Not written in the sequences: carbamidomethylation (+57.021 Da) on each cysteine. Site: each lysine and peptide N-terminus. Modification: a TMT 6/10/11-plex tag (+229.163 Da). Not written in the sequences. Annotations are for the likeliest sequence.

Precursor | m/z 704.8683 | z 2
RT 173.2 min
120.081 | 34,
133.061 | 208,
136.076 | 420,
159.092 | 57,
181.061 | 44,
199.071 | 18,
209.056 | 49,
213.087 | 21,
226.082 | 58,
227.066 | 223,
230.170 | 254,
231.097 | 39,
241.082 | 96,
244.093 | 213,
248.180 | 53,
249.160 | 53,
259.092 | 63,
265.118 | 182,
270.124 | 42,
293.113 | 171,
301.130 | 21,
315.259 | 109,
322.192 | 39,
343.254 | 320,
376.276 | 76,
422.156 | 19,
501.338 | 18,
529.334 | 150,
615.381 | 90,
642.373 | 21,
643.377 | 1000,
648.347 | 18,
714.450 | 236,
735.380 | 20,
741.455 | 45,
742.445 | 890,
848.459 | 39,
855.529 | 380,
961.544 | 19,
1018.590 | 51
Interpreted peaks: 133.061 = y1, 343.254 = b1, 529.334 = b2, 643.377 = b3, 742.445 = b4, 855.529 = b5, 1018.590 = b6, 244.093 = y2-H2O, 315.259 = a1, 501.338 = a2, 615.381 = a3, 714.450 = a4, 231.097 = internal EE-CO, 241.082 = internal EE-H2O, 259.092 = internal EE, 265.118 = internal YE-CO, 293.113 = internal YE, 301.130 = internal WN, 422.156 = internal YEE, 136.076 = imm(Y), 159.092 = imm(W), 230.170 = intact tag
Leading candidate: IWNVIYEEN
Posterior probability: 99%
Also possible: none found
Modifications: only the fixed ones
Chemical formula: C63[13C]4H98N13[15N]O19
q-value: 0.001
Protein's organism: Homo sapiens
Precursor neutral mass: 1407.722 Da
Termini: one end was not made by the enzyme
Order not fixed by the main ion series: none

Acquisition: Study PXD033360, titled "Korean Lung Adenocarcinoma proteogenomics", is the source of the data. The sample under study is from Homo sapiens. The proteins underwent trypsin digestion. Instrument = Q Exactive; fragmentation = HCD.